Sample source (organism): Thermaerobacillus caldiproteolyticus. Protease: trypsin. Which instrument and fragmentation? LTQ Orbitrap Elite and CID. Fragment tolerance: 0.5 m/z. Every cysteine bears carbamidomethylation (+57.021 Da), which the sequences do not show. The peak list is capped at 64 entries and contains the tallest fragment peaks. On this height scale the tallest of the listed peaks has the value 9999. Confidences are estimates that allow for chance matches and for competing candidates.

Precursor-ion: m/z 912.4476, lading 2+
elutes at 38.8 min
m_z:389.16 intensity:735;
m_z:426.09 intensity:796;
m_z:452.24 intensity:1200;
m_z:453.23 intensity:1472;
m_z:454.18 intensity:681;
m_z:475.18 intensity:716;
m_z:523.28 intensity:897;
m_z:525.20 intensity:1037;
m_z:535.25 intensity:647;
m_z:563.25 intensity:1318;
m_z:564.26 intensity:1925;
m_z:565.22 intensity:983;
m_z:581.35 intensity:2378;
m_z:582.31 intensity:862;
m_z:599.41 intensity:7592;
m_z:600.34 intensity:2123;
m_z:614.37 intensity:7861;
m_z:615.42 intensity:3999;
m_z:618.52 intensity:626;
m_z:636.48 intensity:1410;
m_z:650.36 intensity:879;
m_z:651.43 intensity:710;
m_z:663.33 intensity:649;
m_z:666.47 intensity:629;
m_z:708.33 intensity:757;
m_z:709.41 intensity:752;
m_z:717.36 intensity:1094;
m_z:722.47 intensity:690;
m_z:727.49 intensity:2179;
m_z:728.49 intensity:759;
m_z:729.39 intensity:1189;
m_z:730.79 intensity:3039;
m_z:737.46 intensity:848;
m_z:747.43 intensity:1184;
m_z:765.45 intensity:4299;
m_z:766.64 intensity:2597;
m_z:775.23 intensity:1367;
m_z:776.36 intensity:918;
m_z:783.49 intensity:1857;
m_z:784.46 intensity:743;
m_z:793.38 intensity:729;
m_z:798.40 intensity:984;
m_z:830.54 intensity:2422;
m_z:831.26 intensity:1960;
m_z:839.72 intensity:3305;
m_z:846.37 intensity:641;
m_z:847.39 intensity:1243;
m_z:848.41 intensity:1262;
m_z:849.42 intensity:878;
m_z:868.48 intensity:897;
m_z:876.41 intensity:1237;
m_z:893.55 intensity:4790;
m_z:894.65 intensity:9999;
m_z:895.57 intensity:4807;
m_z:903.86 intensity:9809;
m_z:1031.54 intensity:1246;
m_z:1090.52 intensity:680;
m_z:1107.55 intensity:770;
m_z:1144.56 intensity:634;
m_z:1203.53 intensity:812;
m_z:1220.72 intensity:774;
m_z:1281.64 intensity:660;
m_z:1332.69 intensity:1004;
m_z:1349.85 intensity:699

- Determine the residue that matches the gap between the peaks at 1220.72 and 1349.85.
  With a residue mass of 129.04, glutamate (E) matches the gap of 129.13.

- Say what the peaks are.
  475.18 y4, 717.36 y6, 1031.54 y9, 1144.56 y10, 1281.64 y11, 848.41 y14 2+, 793.38 b6, 1107.55 b9, 1220.72 b10, 1349.85 b11, 525.20 b4-H2O, 663.33 b5-NH3, 847.39 b7-NH3, 1090.52 b9-NH3, 1203.53 b10-NH3, 1332.69 b11-NH3, 765.45 a6, 775.23 b6-H2O or b13 2+, 839.72 b14 2+ or y14-H2O 2+, 903.86 precursor-H2O 2+

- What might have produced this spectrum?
  1. QREEHIANEIEQAEK: 0.99

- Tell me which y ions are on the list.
  y4, y6, y9, y10, y11 and y14.

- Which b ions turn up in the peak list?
  b6, b9, b10 and b11.